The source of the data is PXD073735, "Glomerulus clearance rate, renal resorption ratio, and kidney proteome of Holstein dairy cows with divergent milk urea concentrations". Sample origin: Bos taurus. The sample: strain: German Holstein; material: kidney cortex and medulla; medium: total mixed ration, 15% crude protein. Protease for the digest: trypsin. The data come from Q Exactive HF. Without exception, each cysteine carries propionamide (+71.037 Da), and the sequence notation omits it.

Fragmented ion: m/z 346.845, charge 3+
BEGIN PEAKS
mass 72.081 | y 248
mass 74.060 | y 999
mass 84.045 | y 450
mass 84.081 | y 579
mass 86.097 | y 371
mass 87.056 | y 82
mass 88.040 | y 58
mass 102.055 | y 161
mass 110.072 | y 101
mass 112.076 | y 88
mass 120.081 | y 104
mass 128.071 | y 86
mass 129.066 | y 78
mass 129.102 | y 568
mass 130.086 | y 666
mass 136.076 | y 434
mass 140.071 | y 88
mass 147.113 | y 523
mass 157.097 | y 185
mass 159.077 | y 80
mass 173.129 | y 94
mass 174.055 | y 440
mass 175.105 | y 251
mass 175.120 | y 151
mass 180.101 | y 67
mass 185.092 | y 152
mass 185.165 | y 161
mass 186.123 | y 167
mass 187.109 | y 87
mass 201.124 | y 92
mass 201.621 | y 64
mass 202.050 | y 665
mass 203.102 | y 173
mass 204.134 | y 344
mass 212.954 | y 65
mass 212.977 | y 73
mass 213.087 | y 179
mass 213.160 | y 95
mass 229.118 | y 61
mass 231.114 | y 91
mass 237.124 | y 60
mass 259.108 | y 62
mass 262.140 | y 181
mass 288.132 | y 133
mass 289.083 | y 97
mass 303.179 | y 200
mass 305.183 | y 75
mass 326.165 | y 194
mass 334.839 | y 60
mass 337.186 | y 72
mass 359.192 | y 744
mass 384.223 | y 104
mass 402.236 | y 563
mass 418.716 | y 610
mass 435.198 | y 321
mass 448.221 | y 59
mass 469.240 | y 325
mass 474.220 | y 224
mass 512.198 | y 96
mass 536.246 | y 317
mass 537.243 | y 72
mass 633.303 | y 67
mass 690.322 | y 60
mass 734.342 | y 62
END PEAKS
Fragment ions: y1+ +K 147.113 | y1++ 74.060 | y2+ +G 204.134 | y3+ +T 305.183 | y4+ +P 402.236 | y4++ 201.621 | y6++ +RD 337.186 | y7++ +Y 418.716 | y8++ +T 469.240 | b2+ +TT 203.102 | b6+ 734.342 | y1-H2O+ 129.102 | y1-NH3+ 130.086 | y2-H2O+ 186.123 | y2-NH3+ 187.109 | y4-H2O+ 384.223 | b2-H2O+ 185.092 | internal YRD 435.198 | internal TYRD 536.246 | imm K-NH3 84.081 | imm D 88.040 | imm Y 136.076
Sequences that fit:
* TTYRDPTGK - very high
Calculated monoisotopic mass: 1037.5142 Da
Intensity explained: 51%
Cleavages seen: 7 of 8
Protein: Nudix hydrolase 5 (NUDT5, A0AAA9TPZ1)
Residues whose order the peaks leave open: R4-D5